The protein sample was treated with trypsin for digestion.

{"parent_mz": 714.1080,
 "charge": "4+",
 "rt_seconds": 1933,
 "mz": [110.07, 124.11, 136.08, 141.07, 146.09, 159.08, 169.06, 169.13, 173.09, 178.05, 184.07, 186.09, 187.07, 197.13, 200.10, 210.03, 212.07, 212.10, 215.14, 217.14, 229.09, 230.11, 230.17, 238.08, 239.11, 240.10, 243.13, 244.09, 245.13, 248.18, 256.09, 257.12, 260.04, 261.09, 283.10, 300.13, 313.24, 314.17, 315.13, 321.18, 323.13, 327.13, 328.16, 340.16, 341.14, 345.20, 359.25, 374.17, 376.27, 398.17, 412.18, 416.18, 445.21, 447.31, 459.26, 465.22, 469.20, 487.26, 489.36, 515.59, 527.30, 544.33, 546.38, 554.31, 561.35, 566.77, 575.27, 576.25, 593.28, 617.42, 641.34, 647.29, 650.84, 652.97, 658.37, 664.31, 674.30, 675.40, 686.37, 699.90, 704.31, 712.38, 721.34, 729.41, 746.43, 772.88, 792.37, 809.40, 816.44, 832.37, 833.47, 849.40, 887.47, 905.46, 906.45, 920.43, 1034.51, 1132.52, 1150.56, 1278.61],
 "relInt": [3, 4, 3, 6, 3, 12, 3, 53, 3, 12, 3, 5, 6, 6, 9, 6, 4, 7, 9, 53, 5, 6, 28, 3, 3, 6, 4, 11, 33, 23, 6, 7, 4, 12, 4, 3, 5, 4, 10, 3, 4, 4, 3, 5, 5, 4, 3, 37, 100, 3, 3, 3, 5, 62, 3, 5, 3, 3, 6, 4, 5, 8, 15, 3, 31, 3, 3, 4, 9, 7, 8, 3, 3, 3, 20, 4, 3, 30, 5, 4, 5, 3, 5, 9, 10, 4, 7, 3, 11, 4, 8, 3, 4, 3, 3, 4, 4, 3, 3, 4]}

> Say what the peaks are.
y1 +K(tmt) (376.27), y2 +A (447.31), y3 +N (561.35), y4 +N (675.40), y5 +A (746.43), y6 +S (833.47), b2 +LM (245.13), b3 +E (374.17), b4 +I (487.26), b10 (1150.56), b11 +Q (1278.61), y1-NH3 (359.25), y3-NH3 (544.33), y4-NH3 (658.37), y5-NH3 (729.41), y6-NH3 (816.44), y7-NH3 (887.47), a2 (217.14), a4 (459.26), internal AS-H2O (141.07), internal AS (159.08), internal TA (173.09), internal AN (186.09), internal AD (187.07), internal AQ (200.10), internal QT-H2O (212.10), internal EI-CO (215.14), internal NN (229.09), internal QT (230.11), internal EI (243.13), internal GAD (244.09), internal QQ (257.12), internal ME (261.09), internal ANN (300.13), internal EIA (314.17), internal AGAD (315.13), internal AQQ (328.16), internal MEIA (445.21), internal QQHA (465.22), imm. H (110.07), cleaved tag (230.17)

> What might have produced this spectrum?
LMEIAQQQHAQQQTAGADASANNAK(tmt) (prob. 99%)

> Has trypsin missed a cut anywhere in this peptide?
Count: 0.

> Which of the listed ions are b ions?
b2, b3, b4, b10 and b11.

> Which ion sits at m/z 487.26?
It is b4 at m/z 487.26: the first 4 residues (LMEI), charge 1+.